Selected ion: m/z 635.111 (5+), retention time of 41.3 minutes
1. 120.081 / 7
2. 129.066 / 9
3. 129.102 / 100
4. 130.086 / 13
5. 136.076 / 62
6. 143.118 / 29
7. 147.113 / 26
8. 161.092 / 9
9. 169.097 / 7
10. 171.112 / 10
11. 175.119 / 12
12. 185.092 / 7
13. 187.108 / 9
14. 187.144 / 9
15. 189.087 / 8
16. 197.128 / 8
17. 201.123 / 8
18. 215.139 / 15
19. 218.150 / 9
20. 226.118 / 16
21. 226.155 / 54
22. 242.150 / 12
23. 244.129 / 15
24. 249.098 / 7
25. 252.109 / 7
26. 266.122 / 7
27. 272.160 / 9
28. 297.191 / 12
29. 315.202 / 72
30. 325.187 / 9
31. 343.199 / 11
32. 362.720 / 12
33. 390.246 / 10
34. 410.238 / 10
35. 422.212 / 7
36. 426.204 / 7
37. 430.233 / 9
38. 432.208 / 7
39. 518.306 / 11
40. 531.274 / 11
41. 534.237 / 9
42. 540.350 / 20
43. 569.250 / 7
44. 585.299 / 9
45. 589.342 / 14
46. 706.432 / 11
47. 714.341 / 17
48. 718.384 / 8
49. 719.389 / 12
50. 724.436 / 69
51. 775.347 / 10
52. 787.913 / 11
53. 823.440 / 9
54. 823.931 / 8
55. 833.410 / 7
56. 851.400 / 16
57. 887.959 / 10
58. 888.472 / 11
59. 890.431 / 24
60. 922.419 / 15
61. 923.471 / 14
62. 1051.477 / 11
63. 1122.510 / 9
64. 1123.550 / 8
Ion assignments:
129.10 y1-H2O+
315.20 y3+
724.44 y7+
136.08 immonium Y
226.16 int PK
143.12 int GI-CO
147.11 y1+
540.35 y5+
244.13 int DK
215.14 int IT
923.47 y17++
130.09 y1-NH3+
719.39 y13++
362.72 y7++
297.19 y3-H2O+
242.15 b3+
343.20 b4+
787.91 y14++
887.96 y16++
410.24 int PSPK
171.11 int GI
129.07 b2+
823.44 y15++
161.09 int TS-CO
325.19 b4-H2O+
218.15 y2+
430.23 b5+
272.16 int GIT
187.14 int IT-CO
189.09 int TS
197.13 int IT-H2O
201.12 y2-NH3+
169.10 int PA
432.21 int TSDK
185.09 int PS
Ranked matches:
- AGITSDKVEDM[Oxidation]YAEAHEAIREDPSPKPAK (confidence 0.99)
Formula: C135H215N37O49S
Bond coverage: 14 of 28
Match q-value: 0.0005
Measured neutral mass: 3170.519 Da
Stretches of unproven order: A1-G2, D6-Y12, E17-D22, P23-S24, P25-K26
Likely co-fragmented peptide: HQGVM[Oxidation]VGM[Oxidation]GQKDSYVGDEAQSKR (4+, m/z 635.55): y1+ 175.12, b2+ 266.12, y3+ 390.25, b4+ 422.21, y4+ 518.31, b5+ 569.25, y5+ 589.34, y6+ 718.38, y7+ 833.41, y8+ 890.43

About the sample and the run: Protease: trypsin. Fragmentation by HCD; spectra measured on Q Exactive.